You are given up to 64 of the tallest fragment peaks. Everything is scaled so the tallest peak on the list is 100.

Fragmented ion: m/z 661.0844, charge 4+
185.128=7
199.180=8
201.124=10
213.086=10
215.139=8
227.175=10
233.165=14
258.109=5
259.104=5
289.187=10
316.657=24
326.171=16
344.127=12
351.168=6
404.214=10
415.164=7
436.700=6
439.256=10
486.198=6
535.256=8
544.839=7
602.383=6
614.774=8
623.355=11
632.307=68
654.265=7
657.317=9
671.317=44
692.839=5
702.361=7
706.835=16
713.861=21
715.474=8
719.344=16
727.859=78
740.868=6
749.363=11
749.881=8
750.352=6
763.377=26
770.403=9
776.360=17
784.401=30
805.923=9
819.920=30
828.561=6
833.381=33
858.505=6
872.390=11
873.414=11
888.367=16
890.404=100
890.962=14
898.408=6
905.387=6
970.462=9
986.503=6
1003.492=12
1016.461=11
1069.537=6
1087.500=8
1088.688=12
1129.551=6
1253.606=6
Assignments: 289.187 (y_3 +AAK); 404.214 (y_4 +D); 535.256 (y_5 +M); 632.307 (y_6 +P); 316.657 (y_6++); 719.344 (y_7 +S); 776.360 (y_8 +G); 833.381 (y_9 +G); 890.404 (y_10 +G); 1003.492 (y_11 +L); 258.109 (b_3 +GAE); 654.265 (b_6 +QMH); 888.367 (b_8 +SF); 1016.461 (b_9 +K); 614.774 (b_11++ +PD); 671.317 (b_12++ +I); 727.859 (b_13++ +I); 784.401 (b_14++ +I); 819.920 (b_15++ +A); 201.124 (y_2-NH3); 351.168 (y_7-H2O++); 872.390 (y_10-H2O); 436.700 (y_10-H2O++); 185.128 (int. IA); 199.180 (int. II-CO); 213.086 (int. PD); 227.175 (int. II); 259.104 (int. GGGS); 326.171 (int. PDI); 344.127 (int. PMD); 415.164 (int. PMDA); 439.256 (int. PDII); 486.198 (int. PMDAA)
ID: GAEQMHSFKPDIIIALGGGSPMDAAK (secure)
PTMs: none
Elemental formula: C115H185N31O36S2
Theoretical neutral mass: 2640.3040 Da
Explained intensity: 69%
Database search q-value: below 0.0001
Measured neutral mass: 2640.308 Da

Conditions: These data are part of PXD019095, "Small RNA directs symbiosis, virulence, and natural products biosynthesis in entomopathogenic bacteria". The biological source of the sample is Photorhabdus laumondii. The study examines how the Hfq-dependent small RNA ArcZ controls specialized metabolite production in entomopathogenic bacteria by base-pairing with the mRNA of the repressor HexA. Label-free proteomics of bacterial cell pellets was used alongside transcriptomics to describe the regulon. The peptides come from proteins digested with trypsin. Acquisition instrument: Q Exactive.